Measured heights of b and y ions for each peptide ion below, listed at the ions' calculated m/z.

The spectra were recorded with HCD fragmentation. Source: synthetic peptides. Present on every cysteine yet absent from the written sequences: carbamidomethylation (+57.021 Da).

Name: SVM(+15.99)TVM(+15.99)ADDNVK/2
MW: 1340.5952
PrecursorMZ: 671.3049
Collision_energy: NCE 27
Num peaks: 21
147.1128 7 y1
187.1077 16 b2
246.1812 3 y2
334.1431 25 b3
360.2242 6 y3
404.6789 1 y7²⁺
435.1908 13 b4
454.2131 3 y8²⁺
475.2511 8 y4
534.2592 7 b5
578.2546 100 y10²⁺
590.2780 12 y5
627.7889 4 y11²⁺
661.3151 26 y6
681.2946 4 b6
752.3317 2 b7
808.3505 86 y7
907.4189 29 y8
1008.4666 52 y9
1155.5021 19 y10
1195.4969 2 b11

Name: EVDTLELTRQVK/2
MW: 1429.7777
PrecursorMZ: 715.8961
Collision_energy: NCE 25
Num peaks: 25
147.1128 44 y1
229.1183 20 b2
246.1812 22 y2
344.1452 12 b3
374.2398 5 y3
445.1929 22 b4
529.2798 9 b9²⁺
530.3409 20 y4
544.3271 100 y9²⁺
558.2770 12 b5
593.3091 22 b10²⁺
601.8406 81 y10²⁺
631.3886 45 y5
642.8433 6 b11²⁺
651.3748 42 y11²⁺
687.3196 22 b6
744.4727 53 y6
800.4036 8 b7
873.5153 83 y7
986.5993 33 y8
1057.5524 20 b9
1087.6470 19 y9
1185.6110 33 b10
1202.6740 50 y10
1284.6794 55 b11

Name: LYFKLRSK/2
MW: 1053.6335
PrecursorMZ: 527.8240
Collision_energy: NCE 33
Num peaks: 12
147.1128 21 y1
234.1448 4 y2
277.1547 27 b2
316.2161 4 y5²⁺
389.7503 29 y6²⁺
390.2459 16 y3
471.2820 36 y7²⁺
503.3300 35 y4
552.3181 2 b4
631.4250 42 y5
778.4934 100 y6
941.5567 16 y7

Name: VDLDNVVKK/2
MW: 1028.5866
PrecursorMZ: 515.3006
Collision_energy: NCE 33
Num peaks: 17
147.1128 68 y1
215.1026 53 b2
275.2078 46 y2
294.1974 3 y5²⁺
328.1867 6 b3
351.7109 4 y6²⁺
374.2762 26 y3
408.2529 29 y7²⁺
443.2137 7 b4
465.7664 34 y8²⁺
473.3446 7 y4
557.2566 24 b5
587.3875 40 y5
656.3250 13 b6
702.4145 77 y6
815.4985 86 y7
930.5255 100 y8

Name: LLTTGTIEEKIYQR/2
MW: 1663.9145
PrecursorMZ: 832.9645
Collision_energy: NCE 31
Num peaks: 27
175.1190 12 y1
227.1754 36 b2
303.1775 7 y2
328.2231 14 b3
466.2408 26 y3
483.2562 1 y7²⁺
486.2922 3 b5
539.7982 5 y8²⁺
579.3250 18 y4
587.3399 4 b6
590.3220 5 y9²⁺
618.8328 21 y10²⁺
669.3566 35 y11²⁺
700.4240 1 b7
707.4199 19 y5
719.8804 100 y12²⁺
776.4225 25 y13²⁺
836.4625 24 y6
958.5092 2 b9
965.5051 52 y7
1078.5891 29 y8
1086.6041 2 b10
1179.6368 17 y9
1199.6882 5 b11
1236.6583 39 y10
1337.7059 24 y11
1438.7537 27 y12

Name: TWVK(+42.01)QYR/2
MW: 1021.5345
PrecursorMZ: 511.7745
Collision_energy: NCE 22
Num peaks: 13
175.1190 4 y1
288.1343 64 b2
338.1823 7 y2
368.2110 12 y5²⁺
387.2027 10 b3
461.2507 15 y6²⁺
466.2408 12 y3
557.3082 5 b4
636.3464 39 y4
685.3668 2 b5
735.4148 100 y5
848.4301 2 b6
921.4941 2 y6

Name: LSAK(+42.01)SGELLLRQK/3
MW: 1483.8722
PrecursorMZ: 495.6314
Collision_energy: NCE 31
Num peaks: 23
147.1128 3 y1
201.1234 14 b2
272.6819 1 y4²⁺
275.1714 2 y2
329.2239 3 y5²⁺
385.7660 3 y6²⁺
431.2725 12 y3
442.2660 2 b4
450.2873 1 y7²⁺
478.7980 7 y8²⁺
522.3140 37 y9²⁺
544.3566 23 y4
607.3668 46 y10²⁺
642.8853 61 y11²⁺
657.4406 18 y5
686.4014 100 y12²⁺
715.3621 4 b7
770.5247 12 y6
828.4462 3 b8
899.5673 4 y7
956.5887 13 y8
1043.6207 30 y9
1213.7263 1 y10

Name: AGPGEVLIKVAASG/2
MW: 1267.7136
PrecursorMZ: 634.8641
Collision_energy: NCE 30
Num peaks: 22
163.0713 47 y2
226.1186 12 b3
234.1084 19 y3
283.1401 16 b4
404.2140 8 y5
412.1827 28 b5
482.7949 7 b10²⁺
511.2511 23 b6
532.3090 56 y6
570.8348 100 y12²⁺
599.3455 11 y13²⁺
624.3351 27 b7
645.3930 44 y7
737.4192 24 b8
758.4771 63 y8
857.5455 43 y9
865.5142 9 b9
964.5826 11 b10
986.5881 10 y10
1035.6198 16 b11
1043.6095 17 y11
1106.6569 12 b12

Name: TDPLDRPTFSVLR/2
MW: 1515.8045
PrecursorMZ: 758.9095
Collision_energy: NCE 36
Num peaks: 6
175.1190 14 y1
448.7273 2 b8²⁺
488.2903 15 y8²⁺
650.8723 100 y11²⁺
819.4723 15 y7
896.4472 2 b8

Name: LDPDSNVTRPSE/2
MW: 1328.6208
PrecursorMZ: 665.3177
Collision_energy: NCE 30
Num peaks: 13
229.1183 7 b2
332.1452 12 y3
488.2463 7 y4
551.2622 100 y10²⁺
589.2940 24 y5
608.7756 5 y11²⁺
688.3624 8 y6
802.4053 8 y7
889.4374 17 y8
998.4902 3 b9
1004.4644 10 y9
1101.5171 13 y10
1216.5441 2 y11

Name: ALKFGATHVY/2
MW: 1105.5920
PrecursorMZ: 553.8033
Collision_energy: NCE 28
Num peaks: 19
182.0812 6 y1
185.1284 12 b2
281.1496 19 y2
313.2234 9 b3
413.7321 100 b8²⁺
418.2085 10 y3
460.2918 25 b4
461.7427 92 y8²⁺
463.2664 63 b9²⁺
517.3133 3 b5
518.2847 14 y9²⁺
519.2562 6 y4
588.3504 3 b6
590.2933 5 y5
647.3148 36 y6
689.3981 8 b7
794.3832 69 y7
826.4570 21 b8
922.4781 25 y8